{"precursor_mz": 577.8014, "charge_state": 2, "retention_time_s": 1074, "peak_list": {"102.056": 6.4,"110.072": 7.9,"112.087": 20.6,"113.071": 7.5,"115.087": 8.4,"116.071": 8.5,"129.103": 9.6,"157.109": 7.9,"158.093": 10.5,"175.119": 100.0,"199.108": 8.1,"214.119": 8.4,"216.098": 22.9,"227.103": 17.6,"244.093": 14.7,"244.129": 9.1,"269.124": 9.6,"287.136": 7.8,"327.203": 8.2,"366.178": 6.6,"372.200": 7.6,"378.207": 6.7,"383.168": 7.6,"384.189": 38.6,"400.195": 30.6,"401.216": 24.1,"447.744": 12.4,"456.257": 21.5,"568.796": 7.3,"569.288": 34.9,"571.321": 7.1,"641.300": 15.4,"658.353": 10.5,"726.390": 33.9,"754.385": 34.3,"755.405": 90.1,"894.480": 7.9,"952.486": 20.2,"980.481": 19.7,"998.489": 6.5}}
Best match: NERPSGIPER
Confidence: 0.99
Molecular formula: C47H79N17O17 | Monoisotopic mass: 1153.5840 Da | Explained intensity: 88% | Measured neutral mass: 1153.588 Da | Cleavage: one end was not made by the enzyme | Residues the ladder does not order: N1-E2, P8-E9
Peaks accounted for:
m/z 175.119: y1
m/z 401.216: y3
m/z 571.321: y5
m/z 658.353: y6
m/z 755.405: y7
m/z 378.207: y7 2+
m/z 456.257: y8 2+
m/z 244.093: b2
m/z 400.195: b3
m/z 641.300: b6
m/z 754.385: b7
m/z 980.481: b9
m/z 157.109: y1-H2O
m/z 158.093: y1-NH3
m/z 287.136: y2-NH3
m/z 384.189: y3-NH3
m/z 894.480: y8-NH3
m/z 447.744: y8-NH3 2+
m/z 383.168: b3-NH3
m/z 216.098: a2
m/z 372.200: a3
m/z 726.390: a7
m/z 952.486: a9
m/z 568.796: parent-H2O 2+
m/z 569.288: parent-NH3 2+
m/z 199.108: int. PE-CO
m/z 227.103: int. PE
m/z 102.056: imm(E)
m/z 112.087: imm(R-NH3)

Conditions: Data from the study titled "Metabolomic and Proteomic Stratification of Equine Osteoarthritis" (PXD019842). This sample is of Equus caballus origin. Conditions of this sample: material: synovial fluid; extract: native (no depletion). Peptides were produced with trypsin as the protease. Recorded on Q Exactive.